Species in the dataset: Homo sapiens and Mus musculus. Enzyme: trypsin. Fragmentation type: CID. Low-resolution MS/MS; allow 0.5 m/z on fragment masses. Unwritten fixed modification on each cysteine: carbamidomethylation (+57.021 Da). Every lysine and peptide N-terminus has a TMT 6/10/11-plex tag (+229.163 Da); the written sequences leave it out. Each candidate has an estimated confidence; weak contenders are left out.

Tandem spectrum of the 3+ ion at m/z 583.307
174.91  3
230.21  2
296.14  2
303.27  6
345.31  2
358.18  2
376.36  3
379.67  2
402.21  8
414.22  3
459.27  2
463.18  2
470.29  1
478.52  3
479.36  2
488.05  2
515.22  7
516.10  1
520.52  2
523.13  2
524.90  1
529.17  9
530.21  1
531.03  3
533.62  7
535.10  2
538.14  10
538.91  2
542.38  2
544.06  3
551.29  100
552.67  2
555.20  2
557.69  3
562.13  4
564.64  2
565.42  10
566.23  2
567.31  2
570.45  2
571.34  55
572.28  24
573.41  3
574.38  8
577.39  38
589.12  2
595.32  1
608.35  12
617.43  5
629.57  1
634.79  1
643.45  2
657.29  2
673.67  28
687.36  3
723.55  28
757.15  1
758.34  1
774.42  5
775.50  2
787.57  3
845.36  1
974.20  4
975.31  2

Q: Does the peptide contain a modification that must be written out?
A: No modifications to list.

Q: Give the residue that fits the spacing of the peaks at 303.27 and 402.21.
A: A difference of 98.94 is observed; it matches valine (V), residue mass 99.07.

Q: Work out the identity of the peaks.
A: 174.91 is y1 | 303.27 is y2 | 402.21 is y3 | 515.22 is y4 | 516.10 is y4 isotope | 529.17 is b8-H2O 2+ | 538.14 is b8 2+ | 577.39 is prec-H2O 3+ | 608.35 is b10-H2O 2+ | 617.43 is b10 2+ | 673.67 is b11 2+ | 723.55 is b12 2+ | 774.42 is y7 | 775.50 is y7 isotope | 787.57 is b13 2+

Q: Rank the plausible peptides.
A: QPSDTSETTGLVQR (confidence 0.99)

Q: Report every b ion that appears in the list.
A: b8, b10, b11, b12 and b13.

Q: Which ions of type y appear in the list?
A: y1, y2, y3, y4 and y7.

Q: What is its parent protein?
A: Rho guanine nucleotide exchange factor 11 (Arhgef11, Q68FM7, Mus musculus), residues 33 to 46.